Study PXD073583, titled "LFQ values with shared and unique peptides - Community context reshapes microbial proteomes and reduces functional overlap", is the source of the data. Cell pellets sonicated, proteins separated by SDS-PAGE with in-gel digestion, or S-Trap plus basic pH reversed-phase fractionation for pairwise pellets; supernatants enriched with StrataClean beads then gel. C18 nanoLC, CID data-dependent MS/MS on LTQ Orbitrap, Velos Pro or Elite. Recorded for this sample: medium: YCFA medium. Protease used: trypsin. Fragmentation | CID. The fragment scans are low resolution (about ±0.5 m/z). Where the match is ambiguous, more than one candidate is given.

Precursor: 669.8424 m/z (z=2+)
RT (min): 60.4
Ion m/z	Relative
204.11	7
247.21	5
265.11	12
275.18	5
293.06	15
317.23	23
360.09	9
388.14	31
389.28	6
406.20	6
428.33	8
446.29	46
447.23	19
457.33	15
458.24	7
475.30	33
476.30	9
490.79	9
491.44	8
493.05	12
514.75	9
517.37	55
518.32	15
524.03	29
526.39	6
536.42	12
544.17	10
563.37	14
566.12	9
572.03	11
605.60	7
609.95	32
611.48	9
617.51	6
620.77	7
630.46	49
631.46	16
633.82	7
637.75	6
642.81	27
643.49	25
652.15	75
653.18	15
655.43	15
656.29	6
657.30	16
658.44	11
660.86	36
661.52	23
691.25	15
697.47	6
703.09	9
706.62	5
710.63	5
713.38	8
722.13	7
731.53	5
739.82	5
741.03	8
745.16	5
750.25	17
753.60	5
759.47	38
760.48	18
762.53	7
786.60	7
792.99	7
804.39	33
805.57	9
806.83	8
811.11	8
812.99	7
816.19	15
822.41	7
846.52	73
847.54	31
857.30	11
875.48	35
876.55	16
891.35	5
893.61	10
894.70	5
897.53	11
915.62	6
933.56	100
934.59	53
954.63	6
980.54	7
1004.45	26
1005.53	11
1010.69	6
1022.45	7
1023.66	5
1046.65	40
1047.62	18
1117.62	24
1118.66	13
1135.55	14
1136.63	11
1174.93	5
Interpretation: EYLSSELAELGK
Reliability: high, 99%
Modifications: none; Cleavages seen: 9 of 11; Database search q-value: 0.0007; From protein: DUF3160 domain-containing protein (SAMN02745229_03167, A0A1M6BJ46); Location: 181-192; Organism: Butyrivibrio fibrisolvens; Observed mass: 1337.670 Da; Order not shown by the fragments: E1-Y2, G11-K12
Peak identities: 204.11 is y2 | 265.11 is a2 | 275.18 is b2-H2O | 293.06 is b2 | 317.23 is y3 | 406.20 is b3 | 428.33 is y4-H2O | 446.29 is y4 | 447.23 is y4 13C | 475.30 is b4-H2O | 476.30 is b4-H2O 13C | 517.37 is y5 | 518.32 is y5 13C | 524.03 is y10++ | 630.46 is y6 | 631.46 is y6 13C | 660.86 is precursor-H2O++ | 759.47 is y7 | 760.48 is y7 13C | 804.39 is b7-H2O | 805.57 is b7-H2O 13C | 822.41 is b7 | 846.52 is y8 | 847.54 is y8 13C | 875.48 is b8-H2O | 876.55 is b8-H2O 13C | 893.61 is b8 | 894.70 is b8 13C | 915.62 is y9-H2O | 933.56 is y9 | 934.59 is y9 13C | 1004.45 is b9-H2O | 1005.53 is b9-H2O 13C | 1022.45 is b9 | 1046.65 is y10 | 1047.62 is y10 13C | 1117.62 is b10-H2O | 1118.66 is b10-H2O 13C | 1135.55 is b10 | 1136.63 is b10 13C